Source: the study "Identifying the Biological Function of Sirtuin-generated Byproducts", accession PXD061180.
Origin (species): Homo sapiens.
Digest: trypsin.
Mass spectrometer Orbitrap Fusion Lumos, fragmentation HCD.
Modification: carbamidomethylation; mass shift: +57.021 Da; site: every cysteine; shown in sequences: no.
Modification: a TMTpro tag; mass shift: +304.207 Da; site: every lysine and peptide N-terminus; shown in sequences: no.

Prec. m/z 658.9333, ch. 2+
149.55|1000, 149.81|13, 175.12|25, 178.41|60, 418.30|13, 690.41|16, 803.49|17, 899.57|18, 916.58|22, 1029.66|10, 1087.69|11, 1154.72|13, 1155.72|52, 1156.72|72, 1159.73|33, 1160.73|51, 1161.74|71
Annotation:
y1: 175.12
y8: 899.57
b1: 418.30
b4: 690.41
b5: 803.49
b6: 916.58
b7: 1029.66
Best candidate: LSQGILIIR, fairly confident
Modified residues: only the fixed ones; Error: +0.6 ppm; Share of listed intensity explained: 8%; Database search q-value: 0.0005; Protein match: Probable splicing factor YJU2B (YJU2B, P13994); Residues: 39-47; Organism: Homo sapiens